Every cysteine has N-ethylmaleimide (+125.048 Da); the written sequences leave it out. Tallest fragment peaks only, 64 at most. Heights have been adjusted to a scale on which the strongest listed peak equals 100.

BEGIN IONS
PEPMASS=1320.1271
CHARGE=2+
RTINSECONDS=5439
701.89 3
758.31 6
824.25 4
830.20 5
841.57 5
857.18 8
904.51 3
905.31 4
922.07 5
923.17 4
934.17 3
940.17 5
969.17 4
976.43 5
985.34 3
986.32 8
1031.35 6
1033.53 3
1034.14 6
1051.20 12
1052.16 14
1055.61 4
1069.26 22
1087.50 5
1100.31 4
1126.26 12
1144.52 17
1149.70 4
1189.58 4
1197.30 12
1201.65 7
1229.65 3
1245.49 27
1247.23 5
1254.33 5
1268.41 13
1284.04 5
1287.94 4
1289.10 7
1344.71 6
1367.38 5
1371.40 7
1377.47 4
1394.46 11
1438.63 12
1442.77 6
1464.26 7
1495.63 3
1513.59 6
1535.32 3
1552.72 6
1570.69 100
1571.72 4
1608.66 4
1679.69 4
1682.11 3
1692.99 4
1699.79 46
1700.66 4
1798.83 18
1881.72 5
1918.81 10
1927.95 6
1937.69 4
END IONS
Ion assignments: 758.31: y6, 986.32: y8, 1087.50: y9, 1144.52: y10, 1245.49: y11, 1344.71: y12, 1570.69: y14, 1699.79: y15, 1798.83: y16, 1927.95: y17, 1189.58: y21^2, 940.17: b8, 1069.26: b9, 1394.46: b12, 1495.63: b13, 1881.72: b17, 824.25: b7-NH3, 1051.20: b9-H2O, 1377.47: b12-NH3, 1571.72: y14 M+1, 1700.66: y15 M+1
Proposed peptide: FNGTEYEVEPEVTGTEVNQDLLR (high)
Chemical formula: C114H175N29O43; Precursor mass error: -0.1 ppm; Backbone bonds with an ion: 11 of 22; Order taken from the database: F1-N2, G3-Y6, P10-E11, E16-V17, N18-R23

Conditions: Protein cleavage by trypsin. Spectra were acquired by CID fragmentation; the instrument was Orbitrap Fusion Lumos. Fragment tolerance: 0.5 m/z.